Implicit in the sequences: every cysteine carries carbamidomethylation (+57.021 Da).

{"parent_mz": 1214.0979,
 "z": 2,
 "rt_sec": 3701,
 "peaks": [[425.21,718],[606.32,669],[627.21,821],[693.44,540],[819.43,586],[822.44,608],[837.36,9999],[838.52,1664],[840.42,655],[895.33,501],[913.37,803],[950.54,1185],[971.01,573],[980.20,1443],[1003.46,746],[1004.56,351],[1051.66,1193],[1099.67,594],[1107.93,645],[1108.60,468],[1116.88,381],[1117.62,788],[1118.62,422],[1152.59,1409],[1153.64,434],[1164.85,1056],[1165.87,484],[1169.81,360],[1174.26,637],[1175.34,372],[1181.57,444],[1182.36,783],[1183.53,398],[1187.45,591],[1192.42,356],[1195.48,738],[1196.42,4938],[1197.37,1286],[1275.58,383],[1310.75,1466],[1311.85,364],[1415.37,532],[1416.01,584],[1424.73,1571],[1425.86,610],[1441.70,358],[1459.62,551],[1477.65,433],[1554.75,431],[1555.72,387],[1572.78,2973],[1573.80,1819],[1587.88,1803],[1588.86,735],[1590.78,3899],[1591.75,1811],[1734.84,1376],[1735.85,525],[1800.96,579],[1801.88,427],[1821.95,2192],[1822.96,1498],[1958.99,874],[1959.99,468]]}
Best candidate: VINAAHSFYNGTTTLPISDEDR(+6.02)
Reliability: almost certain, 99%
PTMs: a heavy SILAC label on R22
Molecular formula: C99[13C]6H161N29O37
Monoisotopic mass: 2426.1809 Da
Mass error: +0.1 ppm
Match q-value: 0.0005
Neutral mass: 2426.181 Da
Residues the ladder does not order: I2-A5, G11-T12, P16-I17, S18-D19, E20-R22
Ions assigned: y3 = 425.21, b6 = 606.32, y5 = 627.21, b7 = 693.44, y7-H2O = 819.43, b8-H2O = 822.44, y7 = 837.36, y7 isotope = 838.52, b8 = 840.42, y8 = 950.54, y17-H2O 2+ = 971.01, y17 2+ = 980.20, b9 = 1003.46, b9 isotope = 1004.56, y9 = 1051.66, b10-H2O = 1099.67, b10 = 1117.62, b10 isotope = 1118.62, y10 = 1152.59, y10 isotope = 1153.64, y21 2+ = 1164.85, b12 = 1275.58, y12 = 1310.75, y12 isotope = 1311.85, y13 = 1424.73, y13 isotope = 1425.86, b14 = 1477.65, b15-H2O = 1572.78, y14 = 1587.88, y14 isotope = 1588.86, b15 = 1590.78, b15 isotope = 1591.75, y15 = 1734.84, y15 isotope = 1735.85, b17 = 1800.96, b17 isotope = 1801.88, y16 = 1821.95, y16 isotope = 1822.96, y17 = 1958.99, y17 isotope = 1959.99

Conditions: Sample species: Mus musculus. Conditions of this sample: strain: TtT/GF; material: cultured cells; silac mix: vehicle (light) and SB431542 TGFβ receptor I inhibitor (heavy); fraction: fraction 5. The sample was digested using trypsin. Acquisition instrument: LTQ Orbitrap. Fragments were measured at unit resolution, so match them within 0.5 m/z.